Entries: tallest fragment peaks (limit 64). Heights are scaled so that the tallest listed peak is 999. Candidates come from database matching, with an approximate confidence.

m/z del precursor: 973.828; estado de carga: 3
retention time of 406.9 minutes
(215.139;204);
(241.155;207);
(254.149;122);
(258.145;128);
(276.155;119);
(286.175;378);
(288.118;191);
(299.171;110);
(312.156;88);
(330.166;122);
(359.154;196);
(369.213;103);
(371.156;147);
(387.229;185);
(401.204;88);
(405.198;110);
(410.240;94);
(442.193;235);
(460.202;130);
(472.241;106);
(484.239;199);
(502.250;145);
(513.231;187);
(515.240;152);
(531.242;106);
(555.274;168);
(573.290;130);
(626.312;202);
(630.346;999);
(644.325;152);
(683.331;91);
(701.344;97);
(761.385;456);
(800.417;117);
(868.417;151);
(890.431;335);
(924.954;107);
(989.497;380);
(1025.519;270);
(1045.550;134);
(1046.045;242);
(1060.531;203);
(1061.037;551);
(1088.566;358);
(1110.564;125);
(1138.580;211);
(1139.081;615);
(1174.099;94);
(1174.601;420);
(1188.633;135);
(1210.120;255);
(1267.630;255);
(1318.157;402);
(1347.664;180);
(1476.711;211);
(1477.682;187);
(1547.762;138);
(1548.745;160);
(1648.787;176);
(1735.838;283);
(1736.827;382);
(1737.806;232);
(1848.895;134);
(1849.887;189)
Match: TAITDAAGVASLLSTAEC[Carbamidomethyl]VVVEMPKEEK
How sure: 99%
Molecular formula: C124H211N31O45S2 | Calculated mass: 2918.4617 Da | Bonds covered: 20 of 27 | Order not fixed by the main ion series: T1-I3, A10-L12, C18-V19, P24-K25, E27-K28
Matched peaks: 215.139 is int IT | 258.145 is y2-H2O | 276.155 is y2 | 286.175 is b3 | 288.118 is int TDA | 299.171 is int AAGV | 312.156 is int ITD-H2O | 330.166 is int ITD | 359.154 is int TDAA | 369.213 is b4-H2O | 387.229 is b4 | 401.204 is int AITD | 405.198 is y3 | 484.239 is b5-H2O | 502.250 is b5 | 555.274 is b6-H2O | 573.290 is b6 | 626.312 is b7-H2O | 630.346 is y5 | 644.325 is b7 | 683.331 is b8-H2O | 701.344 is b8 | 761.385 is y6 | 800.417 is b9 | 868.417 is y15++ | 890.431 is y7 | 924.954 is y16++ | 989.497 is y8 | 1060.531 is y19++ | 1088.566 is y9 | 1138.580 is y21++ | 1174.099 is y22++ | 1347.664 is y11 | 1476.711 is y12 | 1547.762 is y13 | 1648.787 is y14 | 1735.838 is y15 | 1736.827 is y15 isotope | 1848.895 is y16 | 1849.887 is y16 isotope

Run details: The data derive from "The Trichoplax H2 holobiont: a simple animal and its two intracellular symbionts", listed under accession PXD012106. The sample was prepared from Trichoplax sp. H2. Recorded for this sample: material: whole animals. Digested with trypsin. Measured on Q Exactive (HCD).